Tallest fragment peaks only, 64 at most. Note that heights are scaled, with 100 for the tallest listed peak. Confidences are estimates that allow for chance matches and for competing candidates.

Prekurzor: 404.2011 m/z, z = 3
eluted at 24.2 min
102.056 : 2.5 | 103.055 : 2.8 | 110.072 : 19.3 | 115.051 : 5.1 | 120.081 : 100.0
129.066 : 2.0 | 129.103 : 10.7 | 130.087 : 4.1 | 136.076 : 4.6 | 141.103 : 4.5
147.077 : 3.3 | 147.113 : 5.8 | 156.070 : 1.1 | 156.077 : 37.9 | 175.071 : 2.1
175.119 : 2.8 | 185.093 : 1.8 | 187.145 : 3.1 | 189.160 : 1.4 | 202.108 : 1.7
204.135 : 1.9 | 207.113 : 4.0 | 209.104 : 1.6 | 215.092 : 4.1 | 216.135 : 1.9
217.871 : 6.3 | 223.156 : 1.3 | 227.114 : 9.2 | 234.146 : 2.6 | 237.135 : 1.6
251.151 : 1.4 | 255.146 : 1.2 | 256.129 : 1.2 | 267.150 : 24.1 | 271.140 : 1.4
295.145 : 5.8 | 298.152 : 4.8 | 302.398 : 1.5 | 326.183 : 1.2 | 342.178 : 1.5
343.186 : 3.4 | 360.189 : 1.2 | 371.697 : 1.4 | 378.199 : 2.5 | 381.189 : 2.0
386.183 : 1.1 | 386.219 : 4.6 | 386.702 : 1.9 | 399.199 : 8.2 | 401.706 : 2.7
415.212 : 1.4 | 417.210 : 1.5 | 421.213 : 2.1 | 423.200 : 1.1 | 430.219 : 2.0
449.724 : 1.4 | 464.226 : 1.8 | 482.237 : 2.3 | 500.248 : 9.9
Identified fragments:
156.077 → y1 +H
227.114 → y2 +A
298.152 → y3 +A
399.199 → y4 +T
500.248 → y5 +T
371.697 → y6^2 +K[GG]
415.212 → y7^2 +S
295.145 → b2 +FF
209.104 → y2-H2O
381.189 → y4-H2O
482.237 → y5-H2O
449.724 → y8-H2O^2
267.150 → a2
147.077 → int SS-CO
175.071 → int SS
417.210 → int SSK[GG]
110.072 → imm H
120.081 → imm F
Top candidate: FFSSK[GG]TTAAH
Estimated confidence: near certain, 99%
Not ruled out: none in contention
PTMs: a diglycine remnant of ubiquitin on K5
Monoisotopic mass: 1209.5778 Da
Intensity explained: 68%
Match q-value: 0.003
Precursor neutral mass: 1209.581 Da
Cleavage: one end was not made by the enzyme

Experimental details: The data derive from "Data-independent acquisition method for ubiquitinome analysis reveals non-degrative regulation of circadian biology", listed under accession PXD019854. Source organism: Homo sapiens. Sample conditions: strain: U2OS; material: cells; treatment: MG132 (proteasome inhibitor); dose: 10 µM; time: 4 h; medium: DMEM with 10% fetal bovine serum; extract: diGly (K-ε-GG) antibody enrichment; fraction: pool P2. Proteins were subjected to digestion with trypsin. The instrument in this experiment was Q Exactive; ions were fragmented by HCD.